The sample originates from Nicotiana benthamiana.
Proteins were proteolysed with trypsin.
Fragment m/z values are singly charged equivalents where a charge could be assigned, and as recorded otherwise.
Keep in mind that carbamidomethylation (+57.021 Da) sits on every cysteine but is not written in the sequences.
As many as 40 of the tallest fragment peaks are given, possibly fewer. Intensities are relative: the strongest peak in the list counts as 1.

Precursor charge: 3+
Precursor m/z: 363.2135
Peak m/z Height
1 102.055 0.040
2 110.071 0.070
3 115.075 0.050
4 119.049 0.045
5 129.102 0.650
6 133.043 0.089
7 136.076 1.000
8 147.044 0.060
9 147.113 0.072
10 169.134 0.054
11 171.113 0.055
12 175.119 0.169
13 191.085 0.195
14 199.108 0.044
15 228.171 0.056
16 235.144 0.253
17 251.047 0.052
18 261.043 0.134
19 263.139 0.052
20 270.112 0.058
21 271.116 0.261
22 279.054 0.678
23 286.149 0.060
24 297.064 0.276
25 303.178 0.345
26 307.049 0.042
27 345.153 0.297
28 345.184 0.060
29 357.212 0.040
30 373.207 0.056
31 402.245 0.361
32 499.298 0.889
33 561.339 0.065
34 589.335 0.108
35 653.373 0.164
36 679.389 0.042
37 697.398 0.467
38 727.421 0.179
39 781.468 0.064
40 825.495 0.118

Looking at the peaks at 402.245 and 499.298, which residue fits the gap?
The observed gap, 97.053, agrees with the residue mass of proline (P), 97.053.

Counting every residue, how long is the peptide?
The peptide is 9 residues long.

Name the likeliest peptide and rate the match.
YVKPTPVQR, confident, 99%

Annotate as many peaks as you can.
136.076	immonium Y
499.298	y4
697.398	y6
402.245	y3
303.178	y2
235.144	a2
175.119	y1
825.495	y7
589.335	b5
561.339	a5
286.149	y2-NH3
228.171	internal VK
171.113	internal PT-CO
263.139	b2
199.108	internal PT
679.389	y6-H2O
357.212	parent-H2O³⁺

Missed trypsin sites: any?
It has none.